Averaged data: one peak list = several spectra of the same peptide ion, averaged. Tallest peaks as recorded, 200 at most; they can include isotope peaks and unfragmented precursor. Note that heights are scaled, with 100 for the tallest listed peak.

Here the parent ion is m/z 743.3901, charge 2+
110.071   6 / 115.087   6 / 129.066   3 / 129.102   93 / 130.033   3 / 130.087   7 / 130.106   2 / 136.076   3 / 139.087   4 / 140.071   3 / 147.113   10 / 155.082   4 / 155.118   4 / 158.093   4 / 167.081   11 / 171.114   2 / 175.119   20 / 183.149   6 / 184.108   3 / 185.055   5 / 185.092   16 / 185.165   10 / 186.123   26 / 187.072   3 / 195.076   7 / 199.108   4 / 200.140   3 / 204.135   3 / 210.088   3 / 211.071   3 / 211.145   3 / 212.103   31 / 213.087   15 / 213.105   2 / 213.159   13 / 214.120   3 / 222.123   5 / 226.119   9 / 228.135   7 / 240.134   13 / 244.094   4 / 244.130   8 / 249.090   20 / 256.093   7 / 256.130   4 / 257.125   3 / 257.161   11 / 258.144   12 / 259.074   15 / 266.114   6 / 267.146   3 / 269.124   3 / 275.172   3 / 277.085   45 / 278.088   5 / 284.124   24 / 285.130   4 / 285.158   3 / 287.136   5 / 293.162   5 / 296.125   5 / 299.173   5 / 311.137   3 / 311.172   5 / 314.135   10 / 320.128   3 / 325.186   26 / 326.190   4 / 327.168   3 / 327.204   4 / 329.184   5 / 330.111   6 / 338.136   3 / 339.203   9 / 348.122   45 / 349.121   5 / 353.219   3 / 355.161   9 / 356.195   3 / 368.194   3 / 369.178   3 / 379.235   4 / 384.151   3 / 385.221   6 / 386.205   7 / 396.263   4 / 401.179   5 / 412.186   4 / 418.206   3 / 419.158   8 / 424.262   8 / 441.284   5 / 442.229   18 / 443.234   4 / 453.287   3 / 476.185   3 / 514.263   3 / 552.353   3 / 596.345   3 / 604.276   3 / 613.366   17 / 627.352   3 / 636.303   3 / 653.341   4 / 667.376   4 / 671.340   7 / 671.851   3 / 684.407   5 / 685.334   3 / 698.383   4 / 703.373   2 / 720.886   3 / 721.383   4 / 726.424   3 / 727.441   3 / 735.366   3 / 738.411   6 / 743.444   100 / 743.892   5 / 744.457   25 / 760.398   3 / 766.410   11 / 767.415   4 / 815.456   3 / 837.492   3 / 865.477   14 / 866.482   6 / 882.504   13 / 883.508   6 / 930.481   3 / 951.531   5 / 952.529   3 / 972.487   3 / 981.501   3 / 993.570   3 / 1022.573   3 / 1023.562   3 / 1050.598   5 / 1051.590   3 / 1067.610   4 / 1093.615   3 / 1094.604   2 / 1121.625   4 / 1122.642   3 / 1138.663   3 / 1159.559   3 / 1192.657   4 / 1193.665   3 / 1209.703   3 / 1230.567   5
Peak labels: b2-CH4SO at 213.087; y2-H2O at 213.159; a2 at 249.090; AGK internal at 257.161; b2-H2O at 259.074; b2 at 277.085; b2 M+1 at 278.088; b3-CH4SO at 284.124; b3-CH4SO M+1 at 285.130; a3 at 320.128; PNL internal at 325.186; PNL internal M+1 at 326.190; y3-H2O at 327.204; b3-H2O at 330.111; b3 at 348.122; b3 M+1 at 349.121; b4-CH4SO at 355.161; b5-CH4SO at 412.186; b4 at 419.158; y4-H2O at 424.262; KPNL internal at 453.287; b5 at 476.185; y12-H2O 2+ at 596.345; b6 at 604.276; y6-NH3 at 667.376; y6 at 684.407; y8-NH3 at 865.477; y8-NH3 M+1 at 866.482; y8 at 882.504; y8 M+1 at 883.508; y9-NH3 at 993.570; y10-NH3 at 1050.598; y10-NH3 M+1 at 1051.590; y10 at 1067.610; y11-NH3 at 1121.625; y11-NH3 M+1 at 1122.642; y11 at 1138.663; y12-NH3 at 1192.657; y12-NH3 M+1 at 1193.665; y12 at 1209.703
Top hit: M(ox)EAAGKPTNKPNLV (90%)
Elemental formula: C63H108N18O21S; Theoretical neutral mass: 1484.7657 Da; Explained intensity: 32%; Bond coverage: 6 of 13

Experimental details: Source species: Escherichia coli. Which fragmentation method? HCD.